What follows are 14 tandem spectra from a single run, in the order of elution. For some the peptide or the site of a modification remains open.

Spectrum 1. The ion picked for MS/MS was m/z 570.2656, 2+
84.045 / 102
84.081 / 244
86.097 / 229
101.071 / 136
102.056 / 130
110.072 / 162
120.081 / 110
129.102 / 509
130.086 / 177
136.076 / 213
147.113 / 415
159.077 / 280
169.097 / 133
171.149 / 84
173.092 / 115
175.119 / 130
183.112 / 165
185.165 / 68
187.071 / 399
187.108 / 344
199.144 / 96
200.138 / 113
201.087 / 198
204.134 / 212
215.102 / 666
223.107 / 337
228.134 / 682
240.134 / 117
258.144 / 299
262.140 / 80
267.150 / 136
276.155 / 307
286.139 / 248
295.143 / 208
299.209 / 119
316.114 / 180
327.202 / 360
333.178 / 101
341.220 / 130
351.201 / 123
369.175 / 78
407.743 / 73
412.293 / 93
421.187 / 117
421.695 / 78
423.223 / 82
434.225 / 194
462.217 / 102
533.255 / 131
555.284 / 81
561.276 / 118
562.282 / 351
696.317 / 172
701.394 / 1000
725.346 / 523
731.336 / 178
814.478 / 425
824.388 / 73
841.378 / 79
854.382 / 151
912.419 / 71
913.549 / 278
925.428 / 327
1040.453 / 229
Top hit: unidentified

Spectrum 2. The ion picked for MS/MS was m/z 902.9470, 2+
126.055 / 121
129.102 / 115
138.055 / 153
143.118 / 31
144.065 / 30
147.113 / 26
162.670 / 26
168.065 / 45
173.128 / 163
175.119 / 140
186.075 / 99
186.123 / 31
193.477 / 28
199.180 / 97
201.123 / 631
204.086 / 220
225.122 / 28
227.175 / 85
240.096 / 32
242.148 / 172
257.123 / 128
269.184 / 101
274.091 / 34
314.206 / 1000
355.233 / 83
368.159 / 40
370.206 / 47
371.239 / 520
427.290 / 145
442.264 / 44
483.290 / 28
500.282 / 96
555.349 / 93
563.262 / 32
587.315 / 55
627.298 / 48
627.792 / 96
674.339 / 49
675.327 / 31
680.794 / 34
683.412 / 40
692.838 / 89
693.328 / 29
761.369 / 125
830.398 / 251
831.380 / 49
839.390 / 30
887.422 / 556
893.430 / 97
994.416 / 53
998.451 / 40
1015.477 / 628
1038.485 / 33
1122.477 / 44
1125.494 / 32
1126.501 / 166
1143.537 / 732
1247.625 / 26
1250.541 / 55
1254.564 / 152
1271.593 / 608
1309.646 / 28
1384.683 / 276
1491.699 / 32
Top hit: unassigned

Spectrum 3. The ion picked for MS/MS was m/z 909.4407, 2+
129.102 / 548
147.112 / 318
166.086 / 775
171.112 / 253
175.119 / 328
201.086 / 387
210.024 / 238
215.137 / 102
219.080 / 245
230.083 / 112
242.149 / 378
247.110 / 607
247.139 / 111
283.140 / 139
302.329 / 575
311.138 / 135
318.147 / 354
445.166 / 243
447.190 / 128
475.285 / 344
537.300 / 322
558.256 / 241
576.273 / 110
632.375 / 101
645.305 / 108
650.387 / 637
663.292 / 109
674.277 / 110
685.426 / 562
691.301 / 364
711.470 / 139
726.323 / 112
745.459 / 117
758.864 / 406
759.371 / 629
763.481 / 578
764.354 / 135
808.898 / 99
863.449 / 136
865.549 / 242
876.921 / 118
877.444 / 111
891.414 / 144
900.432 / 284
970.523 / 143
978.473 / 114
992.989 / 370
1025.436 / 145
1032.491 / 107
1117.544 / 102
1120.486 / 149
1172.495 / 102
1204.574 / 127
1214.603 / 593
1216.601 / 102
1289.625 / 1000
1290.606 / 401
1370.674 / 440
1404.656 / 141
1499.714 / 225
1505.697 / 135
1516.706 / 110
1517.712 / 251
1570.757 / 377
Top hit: VM[Oxidation]AEGVDENGNPITQVK with an M+1 precursor
Posterior probability: 99%
Peak annotations: [(129.102, "y1-18"), (147.112, "y1"), (247.110, "b2"), (318.147, "b3"), (447.190, "b4"), (475.285, "y4"), (685.426, "y6"), (900.432, "parent-17(2+)"), (970.523, "y9"), (1214.603, "y11"), (1370.674, "y13"), (1499.714, "y14"), (1570.757, "y15")]

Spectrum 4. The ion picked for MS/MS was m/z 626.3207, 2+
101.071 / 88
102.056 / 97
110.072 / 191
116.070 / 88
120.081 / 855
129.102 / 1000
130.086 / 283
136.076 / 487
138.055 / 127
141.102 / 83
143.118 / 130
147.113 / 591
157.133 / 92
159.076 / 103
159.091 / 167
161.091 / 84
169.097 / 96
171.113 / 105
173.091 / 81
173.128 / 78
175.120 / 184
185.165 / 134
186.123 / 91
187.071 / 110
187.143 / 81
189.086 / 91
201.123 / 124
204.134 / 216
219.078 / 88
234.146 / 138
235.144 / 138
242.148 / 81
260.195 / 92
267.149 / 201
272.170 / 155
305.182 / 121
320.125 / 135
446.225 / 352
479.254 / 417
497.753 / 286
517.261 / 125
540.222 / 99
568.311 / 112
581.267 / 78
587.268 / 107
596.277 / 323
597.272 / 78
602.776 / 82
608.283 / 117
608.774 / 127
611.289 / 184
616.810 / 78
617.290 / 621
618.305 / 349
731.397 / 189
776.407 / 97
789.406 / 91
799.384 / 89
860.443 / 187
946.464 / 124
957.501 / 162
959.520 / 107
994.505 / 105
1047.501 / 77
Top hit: DAEIRDVFTGK with an M+1 precursor
Posterior probability: 99%
Peak annotations: [(102.056, "imm E"), (120.081, "imm F"), (129.102, "y1-18"), (130.086, "y1-17"), (147.113, "y1"), (159.076, "a2"), (186.123, "y2-18"), (187.071, "b2"), (204.134, "y2"), (305.182, "y3"), (568.311, "y10(2+)"), (616.810, "parent-18(2+)"), (799.384, "b7"), (946.464, "b8"), (1047.501, "b9")]

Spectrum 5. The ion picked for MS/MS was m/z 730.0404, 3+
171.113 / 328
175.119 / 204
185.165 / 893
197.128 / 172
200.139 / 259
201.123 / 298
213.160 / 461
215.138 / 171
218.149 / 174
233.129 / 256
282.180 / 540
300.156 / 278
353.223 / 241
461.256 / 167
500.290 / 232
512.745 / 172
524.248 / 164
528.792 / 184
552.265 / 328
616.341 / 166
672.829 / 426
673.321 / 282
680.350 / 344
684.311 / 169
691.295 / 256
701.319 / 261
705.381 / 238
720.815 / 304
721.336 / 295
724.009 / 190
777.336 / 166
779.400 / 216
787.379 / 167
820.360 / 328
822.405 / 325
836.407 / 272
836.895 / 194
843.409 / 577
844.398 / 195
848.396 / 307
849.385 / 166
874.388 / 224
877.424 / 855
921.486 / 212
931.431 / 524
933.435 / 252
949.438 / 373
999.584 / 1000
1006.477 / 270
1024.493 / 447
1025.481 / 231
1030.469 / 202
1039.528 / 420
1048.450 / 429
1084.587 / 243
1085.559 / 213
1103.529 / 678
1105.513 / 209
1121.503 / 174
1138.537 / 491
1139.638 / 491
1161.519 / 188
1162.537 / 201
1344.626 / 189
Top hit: AKEILHTQYPYYGVMM[Oxidation]VK with an M+1 precursor
Posterior probability: 50%
Alternative assignments: AKEILHTQYPYYGVM[Oxidation]MVK with an M+1 precursor - 35%
These differ only in where the modification sits.
Peak annotations (best match): [(200.139, "b2"), (461.256, "b8(2+)"), (524.248, "y4"), (552.265, "y9(2+)"), (680.350, "y6"), (843.409, "y7"), (1006.477, "y8"), (1039.528, "y9-64"), (1084.587, "b9"), (1103.529, "y9")]

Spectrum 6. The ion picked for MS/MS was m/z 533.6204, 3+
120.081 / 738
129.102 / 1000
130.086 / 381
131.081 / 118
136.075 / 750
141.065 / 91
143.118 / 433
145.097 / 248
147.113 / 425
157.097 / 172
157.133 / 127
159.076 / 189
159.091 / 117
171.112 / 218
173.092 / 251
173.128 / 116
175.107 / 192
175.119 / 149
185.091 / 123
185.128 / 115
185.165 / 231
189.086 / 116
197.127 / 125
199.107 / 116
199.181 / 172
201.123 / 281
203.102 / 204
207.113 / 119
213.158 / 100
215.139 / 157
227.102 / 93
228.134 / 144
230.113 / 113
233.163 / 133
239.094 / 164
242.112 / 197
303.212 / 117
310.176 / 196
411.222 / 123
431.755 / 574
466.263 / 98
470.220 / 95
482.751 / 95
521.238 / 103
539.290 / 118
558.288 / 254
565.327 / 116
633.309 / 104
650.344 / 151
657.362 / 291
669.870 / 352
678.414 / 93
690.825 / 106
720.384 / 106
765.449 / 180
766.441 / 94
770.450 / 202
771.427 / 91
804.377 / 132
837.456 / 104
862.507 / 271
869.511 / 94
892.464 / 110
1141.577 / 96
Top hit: GTTPEDKVIVFTYK with an M+1 precursor
Posterior probability: 99%
Peak annotations: [(120.081, "imm F"), (129.102, "y1-18"), (130.086, "y1-17"), (131.081, "a2"), (136.075, "imm Y"), (141.065, "b2-18"), (147.113, "y1"), (159.076, "b2"), (242.112, "b3-18"), (310.176, "y2"), (411.222, "y3"), (470.220, "internal PEDK"), (558.288, "y4"), (657.362, "y5"), (669.870, "y11(2+)"), (720.384, "y12(2+)"), (770.450, "y6"), (869.511, "y7")]

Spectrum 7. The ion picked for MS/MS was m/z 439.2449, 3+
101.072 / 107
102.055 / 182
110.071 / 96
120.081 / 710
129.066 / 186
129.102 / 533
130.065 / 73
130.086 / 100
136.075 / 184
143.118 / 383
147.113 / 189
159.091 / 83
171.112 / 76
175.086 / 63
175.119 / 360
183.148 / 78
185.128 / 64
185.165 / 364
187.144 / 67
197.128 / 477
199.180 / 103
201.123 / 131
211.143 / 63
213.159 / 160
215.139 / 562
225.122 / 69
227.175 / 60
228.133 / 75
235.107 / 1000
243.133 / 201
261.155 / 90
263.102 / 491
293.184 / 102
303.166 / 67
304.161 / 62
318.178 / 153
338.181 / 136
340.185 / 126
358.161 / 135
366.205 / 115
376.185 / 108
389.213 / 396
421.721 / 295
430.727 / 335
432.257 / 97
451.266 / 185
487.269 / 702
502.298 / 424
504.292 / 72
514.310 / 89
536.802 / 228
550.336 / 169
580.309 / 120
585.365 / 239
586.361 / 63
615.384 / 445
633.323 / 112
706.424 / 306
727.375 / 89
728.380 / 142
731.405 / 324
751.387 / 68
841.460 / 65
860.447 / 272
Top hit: EIVLEDIAKER with an M+1 precursor
Posterior probability: 90%
Peak annotations: [(102.055, "a1"), (175.119, "y1"), (215.139, "a2"), (225.122, "b2-18"), (243.133, "b2"), (304.161, "y2"), (358.161, "internal LED"), (366.205, "y6(2+)"), (421.721, "y7-18(2+)"), (430.727, "y7(2+)"), (432.257, "y3"), (487.269, "y8(2+)"), (536.802, "y9(2+)"), (731.405, "y6"), (860.447, "y7")]

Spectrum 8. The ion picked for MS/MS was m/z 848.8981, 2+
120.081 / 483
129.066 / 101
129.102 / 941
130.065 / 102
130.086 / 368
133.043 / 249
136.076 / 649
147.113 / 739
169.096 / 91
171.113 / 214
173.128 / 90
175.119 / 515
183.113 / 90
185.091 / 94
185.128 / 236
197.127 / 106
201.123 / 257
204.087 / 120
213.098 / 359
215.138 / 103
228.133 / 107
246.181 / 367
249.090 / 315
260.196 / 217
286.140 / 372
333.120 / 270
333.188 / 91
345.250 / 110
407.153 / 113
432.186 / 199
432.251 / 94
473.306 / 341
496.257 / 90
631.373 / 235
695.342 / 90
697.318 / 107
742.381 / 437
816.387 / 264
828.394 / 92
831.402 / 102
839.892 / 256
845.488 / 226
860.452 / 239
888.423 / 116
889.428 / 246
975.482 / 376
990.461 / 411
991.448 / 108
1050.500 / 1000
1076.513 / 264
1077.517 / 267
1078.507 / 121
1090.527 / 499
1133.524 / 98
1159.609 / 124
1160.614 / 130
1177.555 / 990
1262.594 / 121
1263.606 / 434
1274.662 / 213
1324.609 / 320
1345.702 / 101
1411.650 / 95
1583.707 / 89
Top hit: IGDSFSN[Deamidated]DC[Carbamidomethyl]NIQVVK
Posterior probability: 99%
Peak annotations: [(120.081, "imm F"), (129.102, "y1-18"), (130.086, "y1-17"), (133.043, "imm C(cam)"), (147.113, "y1"), (171.113, "b2"), (246.181, "y2"), (286.140, "b3"), (345.250, "y3"), (407.153, "internal GDSF"), (473.306, "y4"), (697.318, "y12-18(2+)"), (839.892, "parent-18(2+)"), (860.452, "y7"), (975.482, "y8"), (1090.527, "y9"), (1177.555, "y10"), (1324.609, "y11"), (1411.650, "y12"), (1583.707, "y14")]

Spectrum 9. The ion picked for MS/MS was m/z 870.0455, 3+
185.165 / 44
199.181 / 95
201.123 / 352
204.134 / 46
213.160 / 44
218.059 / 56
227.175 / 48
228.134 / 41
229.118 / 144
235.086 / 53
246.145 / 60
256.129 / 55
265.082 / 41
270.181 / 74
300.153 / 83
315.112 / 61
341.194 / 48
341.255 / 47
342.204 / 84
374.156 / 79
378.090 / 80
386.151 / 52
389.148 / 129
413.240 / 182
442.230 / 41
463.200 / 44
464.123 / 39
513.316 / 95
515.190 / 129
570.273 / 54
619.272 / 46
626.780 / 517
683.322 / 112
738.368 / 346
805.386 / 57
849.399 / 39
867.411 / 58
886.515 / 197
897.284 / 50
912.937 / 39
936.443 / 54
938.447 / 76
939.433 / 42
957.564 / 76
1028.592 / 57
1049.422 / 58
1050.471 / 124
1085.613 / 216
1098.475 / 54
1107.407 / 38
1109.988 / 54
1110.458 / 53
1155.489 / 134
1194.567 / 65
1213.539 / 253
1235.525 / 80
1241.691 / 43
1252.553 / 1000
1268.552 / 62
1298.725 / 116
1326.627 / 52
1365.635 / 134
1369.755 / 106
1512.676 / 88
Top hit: IDLSNMSIYDQGC[Carbamidomethyl]NEEFQNAMK with an M+1 precursor
Posterior probability: 55%
Peak annotations: [(201.123, "a2"), (229.118, "b2"), (342.204, "b3"), (738.368, "y6"), (849.399, "y7-18"), (867.411, "y7")]

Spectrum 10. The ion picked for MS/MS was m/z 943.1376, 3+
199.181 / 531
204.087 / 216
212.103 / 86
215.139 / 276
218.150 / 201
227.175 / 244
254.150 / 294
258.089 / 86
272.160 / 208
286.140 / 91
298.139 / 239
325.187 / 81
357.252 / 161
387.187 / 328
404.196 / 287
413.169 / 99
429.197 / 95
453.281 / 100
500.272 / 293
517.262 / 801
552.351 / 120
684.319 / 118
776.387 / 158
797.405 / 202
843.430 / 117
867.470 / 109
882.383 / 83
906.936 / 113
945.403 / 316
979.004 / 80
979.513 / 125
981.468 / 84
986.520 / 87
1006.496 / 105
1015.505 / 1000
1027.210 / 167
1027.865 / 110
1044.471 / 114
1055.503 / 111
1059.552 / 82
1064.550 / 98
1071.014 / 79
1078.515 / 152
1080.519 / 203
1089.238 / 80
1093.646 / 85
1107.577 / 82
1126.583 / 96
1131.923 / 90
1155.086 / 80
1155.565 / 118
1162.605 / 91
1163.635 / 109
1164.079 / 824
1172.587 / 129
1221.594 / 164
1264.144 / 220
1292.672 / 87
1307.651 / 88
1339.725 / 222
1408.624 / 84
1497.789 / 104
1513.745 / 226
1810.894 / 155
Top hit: ITGLDPAEPC[Carbamidomethyl]FQGTPELVRLDPSDAK with an M+1 precursor
Posterior probability: 90%
Peak annotations: [(215.139, "b2"), (218.150, "y2"), (254.150, "b3-18"), (258.089, "internal PC[Carbamidomethyl]"), (272.160, "b3"), (286.140, "internal GLD"), (298.139, "internal PAE"), (387.187, "internal TGLD"), (413.169, "internal DPAE"), (500.272, "b5"), (517.262, "y5"), (797.405, "b8"), (1006.496, "y18-18(2+)"), (1015.505, "y18(2+)"), (1071.014, "y19-18(2+)"), (1164.079, "y21(2+)"), (1221.594, "y22(2+)"), (1339.725, "y12"), (1497.789, "y14")]

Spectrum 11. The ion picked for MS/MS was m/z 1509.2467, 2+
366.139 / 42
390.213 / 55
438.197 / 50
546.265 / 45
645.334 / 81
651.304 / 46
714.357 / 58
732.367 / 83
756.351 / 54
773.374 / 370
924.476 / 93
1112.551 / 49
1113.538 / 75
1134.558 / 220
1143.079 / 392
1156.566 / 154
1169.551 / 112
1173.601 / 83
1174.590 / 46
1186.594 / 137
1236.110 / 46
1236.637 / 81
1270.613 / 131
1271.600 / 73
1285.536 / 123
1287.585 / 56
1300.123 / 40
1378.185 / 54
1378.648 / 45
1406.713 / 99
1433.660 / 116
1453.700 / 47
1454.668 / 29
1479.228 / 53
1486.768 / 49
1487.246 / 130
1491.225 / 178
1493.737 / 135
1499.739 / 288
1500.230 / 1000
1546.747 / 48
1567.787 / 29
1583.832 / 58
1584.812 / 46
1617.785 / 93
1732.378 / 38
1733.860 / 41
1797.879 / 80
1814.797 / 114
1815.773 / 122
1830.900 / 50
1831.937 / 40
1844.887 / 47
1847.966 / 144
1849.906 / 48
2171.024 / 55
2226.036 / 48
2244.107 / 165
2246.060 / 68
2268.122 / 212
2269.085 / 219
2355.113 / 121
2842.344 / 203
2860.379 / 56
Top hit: GFGGVQVSPPNENVAIYNPFRPWWER with an M+1 precursor
Posterior probability: 90%
Peak annotations: [(438.197, "internal PPNE"), (546.265, "b6"), (645.334, "b7"), (651.304, "internal PPNENV"), (714.357, "b8-18"), (732.367, "b8"), (756.351, "y5-17"), (773.374, "y5"), (924.476, "y14(2+)"), (1113.538, "b21-18(2+)"), (1134.558, "y18-17(2+)"), (1143.079, "y18(2+)"), (1156.566, "y8-17"), (1169.551, "b12"), (1173.601, "y8"), (1186.594, "y19(2+)"), (1236.110, "y20(2+)"), (1270.613, "y9-17"), (1300.123, "y21(2+)"), (1378.185, "y23(2+)"), (1406.713, "y24(2+)"), (1433.660, "y10-17"), (1453.700, "b15"), (1499.739, "parent-18(2+)"), (1500.230, "parent-17(2+)"), (1546.747, "y11-17"), (1617.785, "y12-17"), (1733.860, "y13"), (1830.900, "y14-17"), (1847.966, "y14"), (2171.024, "y17-17"), (2244.107, "b21"), (2268.122, "y18-17"), (2355.113, "y19-17"), (2842.344, "b25")]

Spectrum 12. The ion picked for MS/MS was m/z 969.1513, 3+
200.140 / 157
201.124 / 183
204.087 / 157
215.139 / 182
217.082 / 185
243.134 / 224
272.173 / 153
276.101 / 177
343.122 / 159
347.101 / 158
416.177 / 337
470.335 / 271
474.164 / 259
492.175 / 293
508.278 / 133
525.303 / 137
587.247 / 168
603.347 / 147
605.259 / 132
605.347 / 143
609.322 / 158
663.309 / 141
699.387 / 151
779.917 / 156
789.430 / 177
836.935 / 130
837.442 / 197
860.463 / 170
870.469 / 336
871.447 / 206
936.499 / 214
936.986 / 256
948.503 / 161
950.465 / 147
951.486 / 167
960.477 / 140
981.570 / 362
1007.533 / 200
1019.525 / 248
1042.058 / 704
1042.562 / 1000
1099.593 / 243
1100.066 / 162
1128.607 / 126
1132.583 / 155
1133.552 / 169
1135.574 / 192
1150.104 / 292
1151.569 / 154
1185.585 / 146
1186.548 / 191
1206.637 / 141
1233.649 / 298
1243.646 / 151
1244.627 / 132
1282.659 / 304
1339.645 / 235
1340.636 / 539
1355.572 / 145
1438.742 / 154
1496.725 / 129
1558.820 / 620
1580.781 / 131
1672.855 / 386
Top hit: SESGMITDPLTVNPEVTLADLDKLC[Carbamidomethyl]GK with an M+2 precursor
Posterior probability: 90%
Peak annotations: [(217.082, "b2"), (276.101, "internal SGM"), (343.122, "b4-18"), (474.164, "b5-18"), (492.175, "b5"), (525.303, "internal PLTVN"), (587.247, "b6-18"), (605.259, "b6"), (605.347, "y5"), (779.917, "y14(2+)"), (836.935, "y15(2+)"), (837.442, "y15(2+) 13C"), (936.986, "y17(2+)"), (1019.525, "y9"), (1042.058, "y19(2+)"), (1042.562, "y19(2+) 13C"), (1099.593, "y20(2+)"), (1132.583, "y10"), (1150.104, "y21(2+)"), (1206.637, "y22(2+)"), (1233.649, "y11"), (1558.820, "y14"), (1672.855, "y15")]

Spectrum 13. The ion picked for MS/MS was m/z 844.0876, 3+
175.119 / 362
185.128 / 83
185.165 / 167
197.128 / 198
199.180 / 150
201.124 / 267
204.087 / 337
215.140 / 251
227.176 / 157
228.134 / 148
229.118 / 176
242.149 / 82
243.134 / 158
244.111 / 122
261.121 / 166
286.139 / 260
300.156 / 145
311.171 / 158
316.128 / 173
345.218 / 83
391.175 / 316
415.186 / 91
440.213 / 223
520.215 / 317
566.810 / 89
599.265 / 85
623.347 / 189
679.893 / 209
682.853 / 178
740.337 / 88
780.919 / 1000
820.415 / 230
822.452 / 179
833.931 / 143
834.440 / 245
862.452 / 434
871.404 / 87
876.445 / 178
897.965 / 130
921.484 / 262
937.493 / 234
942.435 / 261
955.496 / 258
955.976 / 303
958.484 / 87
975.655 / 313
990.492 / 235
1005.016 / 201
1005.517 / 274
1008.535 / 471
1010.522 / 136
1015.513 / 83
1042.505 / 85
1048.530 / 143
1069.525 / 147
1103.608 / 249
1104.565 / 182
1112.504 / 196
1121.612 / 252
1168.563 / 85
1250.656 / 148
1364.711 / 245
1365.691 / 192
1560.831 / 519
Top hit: FGWEVDAYPVNEIADYVKDVAK with an M+2 precursor
Posterior probability: 99%
Peak annotations: [(201.124, "y2-17"), (286.139, "internal VDA"), (300.156, "internal IAD"), (311.171, "internal PVN"), (391.175, "b3"), (440.213, "internal PVNE"), (520.215, "b4"), (682.853, "y12(2+)"), (780.919, "y14(2+)"), (862.452, "y15(2+)"), (897.965, "y16(2+)"), (937.493, "y8"), (955.496, "y17(2+)"), (1005.016, "y18(2+)"), (1005.517, "y18(2+) 13C"), (1008.535, "y9"), (1069.525, "y19(2+)"), (1103.608, "y10-18"), (1121.612, "y10"), (1250.656, "y11"), (1364.711, "y12"), (1560.831, "y14")]

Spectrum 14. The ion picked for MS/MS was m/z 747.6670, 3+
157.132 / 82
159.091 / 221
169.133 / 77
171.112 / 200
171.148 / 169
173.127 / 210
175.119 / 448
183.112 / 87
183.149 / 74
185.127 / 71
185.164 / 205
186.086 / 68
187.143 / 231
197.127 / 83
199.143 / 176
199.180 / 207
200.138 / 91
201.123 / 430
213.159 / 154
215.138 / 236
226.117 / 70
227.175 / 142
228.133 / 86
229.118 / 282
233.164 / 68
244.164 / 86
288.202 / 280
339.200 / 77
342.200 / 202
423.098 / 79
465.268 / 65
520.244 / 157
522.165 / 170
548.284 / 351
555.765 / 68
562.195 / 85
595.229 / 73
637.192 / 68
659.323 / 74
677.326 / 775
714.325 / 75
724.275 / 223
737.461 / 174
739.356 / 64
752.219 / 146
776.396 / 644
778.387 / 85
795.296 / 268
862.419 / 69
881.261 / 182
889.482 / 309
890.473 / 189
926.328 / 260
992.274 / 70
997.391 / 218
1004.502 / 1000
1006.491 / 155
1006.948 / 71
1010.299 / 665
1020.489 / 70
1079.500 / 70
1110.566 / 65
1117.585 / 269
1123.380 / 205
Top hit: C[Carbamidomethyl]DM[Oxidation]VDDDELLELVEMEIR with an M+1 precursor
Posterior probability: 90%
Peak annotations: [(175.119, "y1"), (288.202, "y2"), (342.200, "internal ELV"), (423.098, "b3"), (522.165, "b4"), (548.284, "y4"), (637.192, "b5"), (677.326, "y5"), (752.219, "b6"), (776.396, "y6"), (889.482, "y7")]

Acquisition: The protease here was trypsin.